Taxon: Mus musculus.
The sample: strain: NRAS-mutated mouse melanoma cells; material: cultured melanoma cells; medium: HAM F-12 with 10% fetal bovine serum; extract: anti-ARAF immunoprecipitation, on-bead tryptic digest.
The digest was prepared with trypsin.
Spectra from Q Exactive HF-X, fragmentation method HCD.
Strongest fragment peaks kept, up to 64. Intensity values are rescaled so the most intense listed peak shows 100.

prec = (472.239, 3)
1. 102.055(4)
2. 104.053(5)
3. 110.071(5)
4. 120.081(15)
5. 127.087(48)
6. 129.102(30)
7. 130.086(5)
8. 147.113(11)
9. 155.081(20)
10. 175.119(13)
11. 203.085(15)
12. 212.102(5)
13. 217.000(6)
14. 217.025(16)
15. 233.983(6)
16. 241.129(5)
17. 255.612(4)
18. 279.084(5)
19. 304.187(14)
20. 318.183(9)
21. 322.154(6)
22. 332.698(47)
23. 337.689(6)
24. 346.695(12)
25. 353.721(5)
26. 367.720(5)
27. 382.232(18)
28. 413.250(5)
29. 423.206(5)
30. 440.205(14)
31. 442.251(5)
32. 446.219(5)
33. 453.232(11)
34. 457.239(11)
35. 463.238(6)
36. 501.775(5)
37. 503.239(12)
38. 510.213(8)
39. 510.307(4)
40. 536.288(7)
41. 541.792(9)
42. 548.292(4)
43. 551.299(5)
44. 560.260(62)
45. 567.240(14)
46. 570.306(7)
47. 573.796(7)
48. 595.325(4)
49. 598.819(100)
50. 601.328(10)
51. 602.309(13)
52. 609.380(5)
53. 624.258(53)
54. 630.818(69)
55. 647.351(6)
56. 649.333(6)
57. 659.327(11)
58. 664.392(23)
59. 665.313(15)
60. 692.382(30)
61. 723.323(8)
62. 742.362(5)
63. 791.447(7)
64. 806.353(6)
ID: GPGGPRGIVGGGMM(+15.99)R (75%); alternatively GPGGPRGIVGGGM(+15.99)MR (20%)
The fragments leave the site open.
Protein: Ras GTPase-activating protein-binding protein 2 (G3bp2, P97379) | Position in protein: 433-447 | Neutral mass: 1413.695 Da
Annotated peaks, assuming the first: 598.819 -> y13-CH4SO++, 630.818 -> y13++, 560.260 -> y6-CH4SO, 624.258 -> y6, 127.087 -> a2, 692.382 -> b8, 664.392 -> a8, 155.081 -> b2, 567.240 -> y5, 175.119 -> y1, 602.309 -> y12++, 503.239 -> y5-CH4SO, 346.695 -> b8++, 453.232 -> y14+++, 659.327 -> y7-CH4SO, 510.213 -> y4, 723.323 -> y7, 570.306 -> y12-CH4SO++, 573.796 -> y11++, 791.447 -> b9, 337.689 -> b8-H2O++, 322.154 -> y2, 446.219 -> y4-CH4SO, 104.053 -> imm. M, 212.102 -> b3, 255.612 -> y4++